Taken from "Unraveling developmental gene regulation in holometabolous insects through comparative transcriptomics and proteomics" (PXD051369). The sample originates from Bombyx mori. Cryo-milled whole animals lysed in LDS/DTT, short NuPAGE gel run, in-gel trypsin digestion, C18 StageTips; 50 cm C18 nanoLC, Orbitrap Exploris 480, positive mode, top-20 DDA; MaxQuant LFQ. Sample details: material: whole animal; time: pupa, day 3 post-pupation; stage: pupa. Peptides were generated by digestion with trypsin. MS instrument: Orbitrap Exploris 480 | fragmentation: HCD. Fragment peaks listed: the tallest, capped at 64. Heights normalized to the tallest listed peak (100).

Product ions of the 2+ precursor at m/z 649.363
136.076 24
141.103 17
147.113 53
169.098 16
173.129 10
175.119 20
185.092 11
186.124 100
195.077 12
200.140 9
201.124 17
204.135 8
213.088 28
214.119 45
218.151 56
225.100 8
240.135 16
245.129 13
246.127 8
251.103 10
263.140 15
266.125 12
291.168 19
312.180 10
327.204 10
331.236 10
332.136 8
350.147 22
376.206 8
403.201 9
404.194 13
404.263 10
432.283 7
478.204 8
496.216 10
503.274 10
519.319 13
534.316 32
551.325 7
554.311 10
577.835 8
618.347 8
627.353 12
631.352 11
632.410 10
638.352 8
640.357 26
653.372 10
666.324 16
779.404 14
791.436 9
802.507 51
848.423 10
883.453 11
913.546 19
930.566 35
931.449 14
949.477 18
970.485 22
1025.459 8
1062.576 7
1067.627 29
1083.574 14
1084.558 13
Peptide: [Acetyl]-TSHQGLLSTIAK [85%]
Molecular formula: C56H96N16O19
Backbone bonds with an ion: 10 of 11
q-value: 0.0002
Protein match: ATP synthase subunit alpha (692926, Q2F5T3)
Protein positions: 515-526
Protein's organism: Bombyx mori
Precursor neutral mass: 1296.711 Da
Stretches of unproven order: G5-L6
Interpreted peaks: 147.113 y1, 200.140 y2-18, 201.124 y2-17, 213.088 b2-18, 218.151 y2, 225.100 int. SH, 266.125 int. HQ, 331.236 y3, 350.147 b3-18, 432.283 y4, 478.204 b4-18, 496.216 b4, 519.319 y5, 534.316 y10(2+), 577.835 y11(2+), 640.357 prec-18(2+), 666.324 b6, 779.404 b7, 802.507 y8, 848.423 b8-18, 913.546 y9-17, 930.566 y9, 949.477 b9-18, 1067.627 y10